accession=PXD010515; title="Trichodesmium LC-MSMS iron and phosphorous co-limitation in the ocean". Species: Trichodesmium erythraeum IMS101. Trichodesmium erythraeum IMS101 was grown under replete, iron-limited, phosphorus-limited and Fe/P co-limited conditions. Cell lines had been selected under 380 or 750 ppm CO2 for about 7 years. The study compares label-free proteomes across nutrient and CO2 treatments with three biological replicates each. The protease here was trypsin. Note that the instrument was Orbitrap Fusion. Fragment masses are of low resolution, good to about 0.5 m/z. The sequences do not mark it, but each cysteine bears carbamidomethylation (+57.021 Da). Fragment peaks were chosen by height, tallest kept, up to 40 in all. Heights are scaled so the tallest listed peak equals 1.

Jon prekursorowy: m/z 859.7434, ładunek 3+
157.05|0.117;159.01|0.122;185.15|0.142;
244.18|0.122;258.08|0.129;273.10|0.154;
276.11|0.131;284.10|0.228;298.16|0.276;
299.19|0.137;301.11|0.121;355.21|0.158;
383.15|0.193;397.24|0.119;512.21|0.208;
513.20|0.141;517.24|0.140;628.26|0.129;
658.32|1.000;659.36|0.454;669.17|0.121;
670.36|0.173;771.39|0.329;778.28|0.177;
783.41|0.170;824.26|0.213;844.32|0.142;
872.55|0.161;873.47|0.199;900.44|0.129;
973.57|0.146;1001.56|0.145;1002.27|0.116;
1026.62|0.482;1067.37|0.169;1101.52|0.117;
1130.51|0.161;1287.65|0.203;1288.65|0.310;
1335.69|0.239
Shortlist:
  ALIYNDDQGTDIQETEIPADVEK: probable
Modifications: none; Elemental formula: C110H173N27O44; Theoretical neutral mass: 2576.2130 Da; Intensity explained: 39%; Bonds covered: 9 of 22; Source protein: Elongation factor G 1 (fusA1, Q118Z3); Residues: 183-205; Neutral mass: 2576.208 Da; Residues whose order the peaks leave open: A1-L2, Y4-N5, D6-Q13, P18-V21, E22-K23
Fragment ions:
y6+	658.32
y6+ isotope	659.36
y7+	771.39
b3+	298.16
y10+	1130.51
y9+	1001.56
b2+	185.15
y2+	276.11
y2-H2O+	258.08
y8+	900.44
a2+	157.05
y18++	1002.27